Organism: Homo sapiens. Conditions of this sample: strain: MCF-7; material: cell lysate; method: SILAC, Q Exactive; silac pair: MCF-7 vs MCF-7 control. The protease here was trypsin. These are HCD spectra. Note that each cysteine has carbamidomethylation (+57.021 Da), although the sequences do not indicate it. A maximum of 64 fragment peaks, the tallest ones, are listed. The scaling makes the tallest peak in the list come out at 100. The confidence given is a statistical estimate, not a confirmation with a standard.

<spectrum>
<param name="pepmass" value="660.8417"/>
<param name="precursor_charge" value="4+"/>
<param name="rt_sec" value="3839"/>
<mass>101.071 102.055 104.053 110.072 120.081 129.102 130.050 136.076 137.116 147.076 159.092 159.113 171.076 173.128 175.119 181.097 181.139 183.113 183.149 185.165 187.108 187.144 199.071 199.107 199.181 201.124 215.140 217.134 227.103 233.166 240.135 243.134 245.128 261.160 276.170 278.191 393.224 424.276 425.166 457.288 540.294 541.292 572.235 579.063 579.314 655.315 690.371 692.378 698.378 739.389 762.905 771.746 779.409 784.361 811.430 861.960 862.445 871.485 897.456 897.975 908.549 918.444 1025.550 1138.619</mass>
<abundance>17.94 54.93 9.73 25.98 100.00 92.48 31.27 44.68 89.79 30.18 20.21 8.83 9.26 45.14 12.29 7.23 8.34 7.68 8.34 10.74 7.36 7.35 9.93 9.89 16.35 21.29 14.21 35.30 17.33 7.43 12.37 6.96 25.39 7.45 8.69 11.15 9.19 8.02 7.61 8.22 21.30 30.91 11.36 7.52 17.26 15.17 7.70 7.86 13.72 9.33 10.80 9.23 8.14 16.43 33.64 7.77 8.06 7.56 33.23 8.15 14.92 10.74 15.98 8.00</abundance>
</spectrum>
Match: (-17.03)-QSEPFFKATPEEKLKLEDFFAR
Reliability: confident
PTMs: cyclisation to pyroglutamate on the N-terminus | Theoretical neutral mass: 2639.3272 Da | Error: +4.0 ppm | Matched intensity: 42% | Bonds covered: 16 of 21 | Source protein: Glucose-6-phosphate 1-dehydrogenase (G6PD, P11413) | Protein positions: 83-104
Annotated peaks:
* 120.081 = Imm-F
* 102.055 = Imm-E
* 811.430 = y13^2+
* 897.456 = y7
* 541.292 = y13^3+
* 540.294 = y4
* 101.071 = Imm-Q
* 579.314 = y19^4+ isotope
* 784.361 = y6
* 1025.550 = y8
* 655.315 = y5
* 698.378 = y11^2+
* 175.119 = y1
* 572.235 = b5
* 762.905 = y12^2+
* 918.444 = b8
* 199.071 = b2
* 739.389 = y18^3+
* 171.076 = a2
* 771.746 = y19^3+
* 393.224 = y3
* 1138.619 = y9
* 692.378 = internal PFFKAT
* 861.960 = y14^2+
* 690.371 = y17^3+
* 425.166 = b4
* 579.063 = y19^4+